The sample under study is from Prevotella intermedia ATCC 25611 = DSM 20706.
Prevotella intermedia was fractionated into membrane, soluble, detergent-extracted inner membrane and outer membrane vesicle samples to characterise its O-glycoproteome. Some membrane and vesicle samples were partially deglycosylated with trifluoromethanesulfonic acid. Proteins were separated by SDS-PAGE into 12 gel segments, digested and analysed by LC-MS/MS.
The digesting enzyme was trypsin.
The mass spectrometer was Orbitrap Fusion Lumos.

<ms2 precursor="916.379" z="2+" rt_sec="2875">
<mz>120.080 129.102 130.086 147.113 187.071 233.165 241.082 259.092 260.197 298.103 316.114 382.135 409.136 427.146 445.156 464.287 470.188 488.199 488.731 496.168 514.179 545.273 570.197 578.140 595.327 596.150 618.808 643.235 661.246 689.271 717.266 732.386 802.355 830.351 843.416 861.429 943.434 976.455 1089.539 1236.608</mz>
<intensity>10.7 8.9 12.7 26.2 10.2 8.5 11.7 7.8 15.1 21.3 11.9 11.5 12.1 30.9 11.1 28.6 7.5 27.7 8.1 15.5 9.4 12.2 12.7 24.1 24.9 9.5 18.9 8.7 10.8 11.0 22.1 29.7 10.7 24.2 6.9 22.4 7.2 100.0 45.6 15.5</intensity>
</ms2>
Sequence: EGEEC[+47.9847]FIDEHMGFIK - highly likely
Modified residues: trioxidation on C5; Formula: C78H114N18O29S2; Calculated mass: 1830.7441 Da; Explained intensity: 74%; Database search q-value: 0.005; Measured neutral mass: 1830.743 Da; Order taken from the database: E1-G2, G12-F13
Marked peaks: [(147.11, "y1 +K"), (260.20, "y2 +I"), (464.29, "y4 +GF"), (595.33, "y5 +M"), (732.39, "y6 +H"), (861.43, "y7 +E"), (976.46, "y8 +D"), (488.73, "y8++"), (1089.54, "y9 +I"), (545.27, "y9++"), (1236.61, "y10 +F"), (618.81, "y10++"), (187.07, "b2 +EG"), (316.11, "b3 +E"), (445.16, "b4 +E"), (596.15, "b5 +C[+47.9847]"), (129.10, "y1-H2O"), (130.09, "y1-NH3"), (843.42, "y7-H2O"), (298.10, "b3-H2O"), (427.15, "b4-H2O"), (578.14, "b5-H2O"), (241.08, "int EE-H2O"), (259.09, "int EE"), (382.14, "int DEH"), (120.08, "F immonium")]